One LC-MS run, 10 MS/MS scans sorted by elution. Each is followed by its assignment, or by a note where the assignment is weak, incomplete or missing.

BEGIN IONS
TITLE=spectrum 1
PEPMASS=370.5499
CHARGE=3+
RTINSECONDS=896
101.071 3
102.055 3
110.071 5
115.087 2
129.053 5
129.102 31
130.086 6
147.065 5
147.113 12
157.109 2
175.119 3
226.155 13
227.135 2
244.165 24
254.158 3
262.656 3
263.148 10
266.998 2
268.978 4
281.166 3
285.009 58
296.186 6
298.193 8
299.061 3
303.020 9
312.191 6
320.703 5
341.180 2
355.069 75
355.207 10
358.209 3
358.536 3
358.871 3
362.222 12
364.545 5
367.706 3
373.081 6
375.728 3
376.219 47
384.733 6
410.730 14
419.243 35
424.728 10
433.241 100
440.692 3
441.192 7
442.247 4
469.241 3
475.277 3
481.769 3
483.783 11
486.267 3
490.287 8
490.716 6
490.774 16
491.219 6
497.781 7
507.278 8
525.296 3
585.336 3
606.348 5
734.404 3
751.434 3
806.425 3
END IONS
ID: RRPNVQNPK isolated at M+1 (confident, 99%)
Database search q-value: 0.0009
Taxon: Mus musculus
Peaks accounted for: 433.241 [b7(2+)] | 376.219 [b6(2+)] | 129.102 [y1-H2O] | 244.165 [y2] | 226.155 [y2-H2O] | 147.113 [y1] | 424.728 [b7-NH3(2+)] | 507.278 [b4-NH3] | 296.186 [b2-NH3] | 312.191 [b5(2+)] | 130.086 [y1-NH3] | 364.545 [p-NH3(3+)] | 606.348 [b5-NH3] | 101.071 [Q immonium] | 585.336 [y5] | 358.209 [y3] | 469.241 [y4-NH3] | 481.769 [b8(2+)] | 751.434 [b6] | 367.706 [b6-NH3(2+)] | 734.404 [b6-NH3] | 262.656 [b4(2+)] | 486.267 [y4] | 341.180 [y3-NH3] | 157.109 [b2(2+)]

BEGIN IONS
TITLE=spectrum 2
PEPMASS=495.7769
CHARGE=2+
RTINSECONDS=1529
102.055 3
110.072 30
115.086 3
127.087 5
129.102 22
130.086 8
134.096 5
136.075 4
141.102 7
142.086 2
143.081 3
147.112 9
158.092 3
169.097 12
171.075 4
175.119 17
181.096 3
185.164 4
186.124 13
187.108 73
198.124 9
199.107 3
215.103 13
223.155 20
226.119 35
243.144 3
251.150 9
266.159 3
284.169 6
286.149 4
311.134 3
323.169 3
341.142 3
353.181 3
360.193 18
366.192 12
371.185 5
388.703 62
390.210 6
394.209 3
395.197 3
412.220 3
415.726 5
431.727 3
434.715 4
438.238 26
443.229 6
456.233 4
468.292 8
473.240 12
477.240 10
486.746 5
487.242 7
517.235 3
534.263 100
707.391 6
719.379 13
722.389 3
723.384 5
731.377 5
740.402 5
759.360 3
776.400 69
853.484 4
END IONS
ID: HIQTVQHK (leaning, 65%)
Peaks accounted for: 110.072 [H immonium] | 129.102 [y1-H2O] | 223.155 [a2] | 251.150 [b2] | 147.112 [y1] | 130.086 [y1-NH3] | 284.169 [y2] | 707.391 [b6] | 740.402 [y6] | 723.384 [y6-NH3] | 853.484 [y7] | 266.159 [y2-H2O] | 395.197 [y3-NH3] | 722.389 [y6-H2O]

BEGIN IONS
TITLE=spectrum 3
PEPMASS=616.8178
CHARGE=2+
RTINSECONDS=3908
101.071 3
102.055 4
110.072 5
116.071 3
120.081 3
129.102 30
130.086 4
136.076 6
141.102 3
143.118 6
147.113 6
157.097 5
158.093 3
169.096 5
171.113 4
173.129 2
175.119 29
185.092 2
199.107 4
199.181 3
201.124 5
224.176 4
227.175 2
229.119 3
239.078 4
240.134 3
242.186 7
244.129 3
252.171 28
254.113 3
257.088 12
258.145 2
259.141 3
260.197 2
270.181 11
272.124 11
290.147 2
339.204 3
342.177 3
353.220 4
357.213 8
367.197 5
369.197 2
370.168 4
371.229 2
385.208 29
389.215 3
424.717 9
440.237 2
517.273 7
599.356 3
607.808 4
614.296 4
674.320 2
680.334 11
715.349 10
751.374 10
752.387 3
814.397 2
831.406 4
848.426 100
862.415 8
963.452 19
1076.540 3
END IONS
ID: (fo)-KLDPAYQVDR (fairly confident, 85%)
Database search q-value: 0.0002
Taxon: Mus musculus
Peaks accounted for: 848.426 [y7] | 129.102 [a1] | 175.119 [y1] | 385.208 [b3] | 252.171 [b2-H2O] | 963.452 [y8] | 680.334 [y5] | 270.181 [b2] | 751.374 [y6] | 424.717 [y7(2+)] | 357.213 [a3] | 242.186 [a2] | 517.273 [y4] | 136.076 [Y immonium] | 157.097 [b1] | 201.124 [int. LD-CO] | 367.197 [b3-H2O] | 169.096 [int. PA] | 607.808 [p-H2O(2+)] | 831.406 [y7-NH3] | 229.119 [int. LD] | 389.215 [y3] | 1076.540 [y9] | 158.093 [y1-NH3] | 101.071 [Q immonium] | 141.102 [int. PA-CO] | 290.147 [y2]

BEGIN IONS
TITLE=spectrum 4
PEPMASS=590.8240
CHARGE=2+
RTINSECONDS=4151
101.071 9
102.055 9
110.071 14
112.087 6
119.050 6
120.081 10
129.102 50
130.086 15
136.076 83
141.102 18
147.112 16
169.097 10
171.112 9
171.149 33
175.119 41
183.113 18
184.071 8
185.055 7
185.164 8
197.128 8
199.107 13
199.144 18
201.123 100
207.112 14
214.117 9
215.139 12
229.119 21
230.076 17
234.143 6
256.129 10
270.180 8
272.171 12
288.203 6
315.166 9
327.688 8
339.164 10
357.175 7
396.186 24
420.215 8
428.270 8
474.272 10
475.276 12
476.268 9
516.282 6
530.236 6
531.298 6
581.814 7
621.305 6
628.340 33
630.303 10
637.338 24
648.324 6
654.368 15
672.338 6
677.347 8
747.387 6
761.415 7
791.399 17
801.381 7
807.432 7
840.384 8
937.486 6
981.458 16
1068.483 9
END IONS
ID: (fo)-GLGTGLPERPR (fairly confident, 85%)
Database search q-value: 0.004
Taxon: Mus musculus
Peaks accounted for: 175.119 [y1] | 637.338 [y5-NH3] | 396.186 [b5-H2O] | 654.368 [y5] | 199.107 [b2] | 272.171 [y2] | 256.129 [b3] | 339.164 [b4-H2O] | 171.112 [a2] | 102.055 [E immonium] | 327.688 [y5(2+)] | 428.270 [y3] | 357.175 [b4] | 581.814 [p-H2O(2+)] | 112.087 [R-NH3 immonium]

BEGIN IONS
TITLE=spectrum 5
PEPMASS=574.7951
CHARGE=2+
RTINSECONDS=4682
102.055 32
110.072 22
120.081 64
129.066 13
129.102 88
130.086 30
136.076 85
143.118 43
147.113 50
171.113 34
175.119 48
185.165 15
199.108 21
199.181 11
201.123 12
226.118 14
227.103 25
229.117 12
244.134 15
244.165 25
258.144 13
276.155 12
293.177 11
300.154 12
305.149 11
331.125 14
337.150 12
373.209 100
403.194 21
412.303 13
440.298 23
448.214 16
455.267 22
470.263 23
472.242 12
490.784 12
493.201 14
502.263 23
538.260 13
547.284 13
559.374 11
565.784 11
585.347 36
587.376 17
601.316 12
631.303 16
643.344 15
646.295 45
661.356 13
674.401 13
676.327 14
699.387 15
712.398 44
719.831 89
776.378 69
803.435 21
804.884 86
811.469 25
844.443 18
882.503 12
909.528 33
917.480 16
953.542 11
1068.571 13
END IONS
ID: (fo)-LYDKIDPEK (fairly confident, 85%)
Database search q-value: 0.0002
Taxon: Mus musculus
Peaks accounted for: 373.209 [y3] | 129.102 [y1-H2O] | 136.076 [Y immonium] | 776.378 [b6] | 147.113 [y1] | 102.055 [E immonium] | 130.086 [y1-NH3] | 844.443 [y7] | 643.344 [b5-H2O] | 661.356 [b5] | 258.144 [y2-H2O] | 601.316 [y5] | 276.155 [y2] | 472.242 [int. DKID] | 565.784 [p-H2O(2+)] | 305.149 [b2]

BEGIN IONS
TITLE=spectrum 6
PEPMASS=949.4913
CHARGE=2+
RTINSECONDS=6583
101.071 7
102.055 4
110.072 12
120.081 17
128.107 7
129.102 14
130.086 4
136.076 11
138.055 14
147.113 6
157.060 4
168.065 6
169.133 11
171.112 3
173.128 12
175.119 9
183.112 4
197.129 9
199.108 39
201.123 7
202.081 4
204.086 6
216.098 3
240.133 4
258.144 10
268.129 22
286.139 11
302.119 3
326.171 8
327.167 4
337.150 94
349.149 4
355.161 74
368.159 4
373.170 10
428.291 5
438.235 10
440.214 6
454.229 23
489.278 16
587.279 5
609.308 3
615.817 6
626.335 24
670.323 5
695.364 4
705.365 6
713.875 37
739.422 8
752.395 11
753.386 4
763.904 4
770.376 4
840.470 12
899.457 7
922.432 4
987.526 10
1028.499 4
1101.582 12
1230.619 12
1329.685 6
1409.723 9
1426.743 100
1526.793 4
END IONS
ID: (fo)-VASSVPVENFTIHGGLSR (fairly confident, 85%)
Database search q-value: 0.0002
Taxon: Mus musculus
Peaks accounted for: 1426.743 [y13] | 355.161 [b4-H2O] | 199.108 [b2] | 713.875 [y13(2+)] | 626.335 [y6] | 454.229 [b5-H2O] | 268.129 [b3-H2O] | 120.081 [F immonium] | 489.278 [y5] | 840.470 [y8] | 1101.582 [y10] | 1230.619 [y11] | 110.072 [H immonium] | 173.128 [int. LS-CO] | 169.133 [int. VP-CO] | 286.139 [b3] | 987.526 [y9] | 258.144 [a3] | 373.170 [b4] | 197.129 [int. VP] | 1409.723 [b13] | 175.119 [y1] | 739.422 [y7] | 326.171 [int. PVE] | 201.123 [int. LS] | 705.365 [b13(2+)] | 615.817 [y11(2+)] | 440.214 [int. PVEN] | 1329.685 [y12] | 587.279 [int. PVENF] | 102.055 [E immonium] | 183.112 [int. LS-H2O] | 609.308 [y6-NH3] | 171.112 [a2]

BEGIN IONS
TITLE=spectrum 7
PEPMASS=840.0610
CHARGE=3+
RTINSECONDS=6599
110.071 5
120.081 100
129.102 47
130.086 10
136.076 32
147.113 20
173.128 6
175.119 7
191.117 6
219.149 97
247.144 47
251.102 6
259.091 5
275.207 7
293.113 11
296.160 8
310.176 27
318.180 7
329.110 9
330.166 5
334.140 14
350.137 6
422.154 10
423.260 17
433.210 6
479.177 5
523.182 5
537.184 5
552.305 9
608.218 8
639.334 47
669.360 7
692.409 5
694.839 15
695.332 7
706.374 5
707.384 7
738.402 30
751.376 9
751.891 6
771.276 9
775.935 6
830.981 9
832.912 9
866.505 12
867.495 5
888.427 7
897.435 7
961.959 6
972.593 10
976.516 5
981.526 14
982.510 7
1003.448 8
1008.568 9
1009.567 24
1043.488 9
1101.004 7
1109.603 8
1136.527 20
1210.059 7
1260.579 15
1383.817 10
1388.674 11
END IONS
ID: VFADYEEYIKC(triox)QDKVSELYK (fairly confident, 90%)
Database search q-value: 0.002
Taxon: Mus musculus
Peaks accounted for: 120.081 [F immonium] | 219.149 [a2] | 247.144 [b2] | 129.102 [y1-H2O] | 639.334 [y5] | 136.076 [Y immonium] | 738.402 [y6] | 310.176 [y2] | 1136.527 [y18(2+)] | 147.113 [y1] | 423.260 [y3] | 694.839 [y11(2+)] | 1260.579 [y10] | 334.140 [int. FAD] | 981.526 [y8] | 866.505 [y7] | 1388.674 [y11] | 293.113 [int. YE] | 422.154 [int. YEE] | 130.086 [y1-NH3] | 1043.488 [y16(2+)] | 552.305 [y4] | 832.912 [y13(2+)] | 751.376 [y12(2+)] | 888.427 [y14-H2O(2+)] | 1101.004 [y17(2+)] | 897.435 [y14(2+)] | 318.180 [b3] | 1210.059 [y19(2+)] | 961.959 [y15(2+)] | 433.210 [b4] | 350.137 [int. ADY] | 479.177 [int. ADYE] | 523.182 [int. KC(triox)QD] | 330.166 [int. SEL] | 537.184 [int. DYEE] | 259.091 [int. EE]

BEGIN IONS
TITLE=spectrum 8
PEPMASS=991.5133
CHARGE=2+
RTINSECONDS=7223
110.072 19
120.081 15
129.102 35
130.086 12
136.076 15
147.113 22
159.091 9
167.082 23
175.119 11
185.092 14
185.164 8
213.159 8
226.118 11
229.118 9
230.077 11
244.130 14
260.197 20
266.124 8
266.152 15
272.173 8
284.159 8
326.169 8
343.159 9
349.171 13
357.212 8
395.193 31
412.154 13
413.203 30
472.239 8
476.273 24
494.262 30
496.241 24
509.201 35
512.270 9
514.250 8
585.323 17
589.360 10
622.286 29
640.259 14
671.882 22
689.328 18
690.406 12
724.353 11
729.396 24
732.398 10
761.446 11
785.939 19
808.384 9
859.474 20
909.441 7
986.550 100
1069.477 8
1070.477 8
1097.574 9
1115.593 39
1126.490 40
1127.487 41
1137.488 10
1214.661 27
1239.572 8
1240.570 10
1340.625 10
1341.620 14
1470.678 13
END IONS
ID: LC(triox)FLDKVEPQATISEIK (fairly confident, 90%)
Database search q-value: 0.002
Taxon: Mus musculus
Peaks accounted for: 986.550 [y9] | 1115.593 [y10] | 129.102 [y1-H2O] | 1214.661 [y11] | 729.396 [y13(2+)] | 476.273 [y4] | 671.882 [y12(2+)] | 147.113 [y1] | 260.197 [y2] | 859.474 [y15(2+)] | 785.939 [y14(2+)] | 120.081 [F immonium] | 640.259 [b5] | 412.154 [b3] | 130.086 [y1-NH3] | 690.406 [y6] | 761.446 [y7] | 589.360 [y5] | 1097.574 [y10-H2O] | 472.239 [int. DKVE] | 357.212 [int. LDK] | 326.169 [int. VEP]

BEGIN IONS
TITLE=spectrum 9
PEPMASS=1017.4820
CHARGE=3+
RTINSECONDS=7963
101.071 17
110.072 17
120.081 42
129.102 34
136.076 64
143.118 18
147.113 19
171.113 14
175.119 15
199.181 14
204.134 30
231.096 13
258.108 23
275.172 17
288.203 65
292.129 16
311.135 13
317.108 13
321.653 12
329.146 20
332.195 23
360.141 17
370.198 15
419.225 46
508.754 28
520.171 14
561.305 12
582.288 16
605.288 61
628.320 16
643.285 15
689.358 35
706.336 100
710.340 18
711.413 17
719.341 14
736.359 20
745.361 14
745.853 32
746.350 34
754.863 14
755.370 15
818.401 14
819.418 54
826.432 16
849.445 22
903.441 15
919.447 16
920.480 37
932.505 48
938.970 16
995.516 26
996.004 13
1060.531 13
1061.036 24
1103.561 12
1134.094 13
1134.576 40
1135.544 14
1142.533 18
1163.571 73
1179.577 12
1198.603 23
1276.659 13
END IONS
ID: (fo)-DLLNKVDSDNLC(cam)TEEIFPTEGAGTDLR (leaning, 80%)
Peaks accounted for: 1163.571 [y11] | 288.203 [y2] | 120.081 [F immonium] | 689.358 [y7] | 508.754 [y10(2+)] | 258.108 [int. EGA] | 1142.533 [b10] | 360.141 [int. TEE] | 582.288 [y11(2+)] | 826.432 [b7] | 919.447 [y9] | 175.119 [y1] | 370.198 [b3] | 818.401 [y8] | 520.171 [int. C(cam)TEE] | 1276.659 [y12] | 317.108 [int. SDN] | 561.305 [y5]

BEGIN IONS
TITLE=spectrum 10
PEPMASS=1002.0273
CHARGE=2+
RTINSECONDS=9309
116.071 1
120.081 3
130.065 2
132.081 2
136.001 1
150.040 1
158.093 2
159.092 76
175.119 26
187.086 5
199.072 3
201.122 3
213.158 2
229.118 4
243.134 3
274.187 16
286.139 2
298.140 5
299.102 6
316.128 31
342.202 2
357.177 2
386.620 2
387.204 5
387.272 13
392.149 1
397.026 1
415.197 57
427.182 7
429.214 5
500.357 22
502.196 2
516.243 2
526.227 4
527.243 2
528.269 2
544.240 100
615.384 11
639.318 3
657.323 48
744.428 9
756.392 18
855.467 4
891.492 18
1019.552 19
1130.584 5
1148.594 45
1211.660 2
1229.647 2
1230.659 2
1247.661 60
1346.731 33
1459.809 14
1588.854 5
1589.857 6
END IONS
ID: (fo)-SLWELVVEQFEDLLVR (leaning, 80%); S(fo)LWELVVEQFEDLLVR (doubtful, 5%)
The site of the modification is ambiguous.
Peaks accounted for under the best match: 544.240 [b4] | 159.092 [W immonium] | 1247.661 [y10] | 415.197 [b3] | 657.323 [b5] | 1148.594 [y9] | 1346.731 [y11] | 316.128 [int. WE] | 175.119 [y1] | 500.357 [y4] | 1019.552 [y8] | 756.392 [b6] | 891.492 [y7] | 274.187 [y2] | 1459.809 [y12] | 387.272 [y3] | 615.384 [y5] | 744.428 [y6] | 1589.857 [y13+i] | 1130.584 [y9-H2O] | 387.204 [a3] | 1588.854 [y13] | 429.214 [int. LWE] | 526.227 [b4-H2O] | 229.118 [b2] | 855.467 [b7] | 639.318 [b5-H2O] | 120.081 [F immonium] | 243.134 [int. EL] | 201.122 [a2] | 342.202 [int. ELV] | 1230.659 [y10-H2O+i] | 213.158 [int. LV] | 1229.647 [y10-H2O] | 516.243 [a4] | 357.177 [int. VEQ] | 158.093 [y1-NH3]

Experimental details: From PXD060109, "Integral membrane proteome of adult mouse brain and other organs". This sample is of Mus musculus origin. Experimental condition: genotype: wild type; material: skeletal muscle; extract: integral membrane fraction (carbonate-extracted); time: adult. The digesting enzyme was trypsin.